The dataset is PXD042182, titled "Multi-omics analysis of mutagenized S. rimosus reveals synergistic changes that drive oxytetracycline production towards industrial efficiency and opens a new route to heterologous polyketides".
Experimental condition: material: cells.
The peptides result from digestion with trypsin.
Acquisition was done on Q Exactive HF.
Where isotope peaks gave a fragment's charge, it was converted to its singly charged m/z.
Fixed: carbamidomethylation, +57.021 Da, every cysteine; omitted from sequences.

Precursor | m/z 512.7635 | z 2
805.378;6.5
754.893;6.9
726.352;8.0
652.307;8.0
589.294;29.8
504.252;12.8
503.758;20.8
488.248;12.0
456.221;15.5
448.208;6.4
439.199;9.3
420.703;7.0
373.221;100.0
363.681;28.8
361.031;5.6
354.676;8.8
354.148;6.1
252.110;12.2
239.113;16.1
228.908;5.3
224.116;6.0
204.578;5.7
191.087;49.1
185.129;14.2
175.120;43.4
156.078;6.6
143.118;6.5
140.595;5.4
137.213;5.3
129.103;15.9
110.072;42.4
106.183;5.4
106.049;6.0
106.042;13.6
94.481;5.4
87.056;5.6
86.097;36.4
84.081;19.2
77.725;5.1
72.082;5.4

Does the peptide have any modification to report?
None to report.

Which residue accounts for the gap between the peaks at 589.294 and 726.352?
The separation is 137.058, consistent with histidine (H) at residue mass 137.059.

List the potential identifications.
IANHTDPTR
Probability correct: 99%
Other contenders: none close

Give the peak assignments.
y1 +R: 175.120
y3 +PT: 373.221
y4 +D: 488.248
y5 +T: 589.294
y6 +H: 726.352
y6++: 363.681
y7++ +N: 420.703
y8++ +A: 456.221
b2 +IA: 185.129
b6: 652.307
y6-H2O++: 354.676
precursor-H2O++: 503.758
precursor-NH3++: 504.252
NH-CO internal: 224.116
HT internal: 239.113
NH internal: 252.110
Imm-L/I: 86.097
Imm-N: 87.056
Imm-H: 110.072

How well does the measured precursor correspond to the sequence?
Calculated m/z 512.7622 implies an error of +2.6 ppm.

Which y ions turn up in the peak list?
y1, y3, y4, y5, y6, y7 and y8.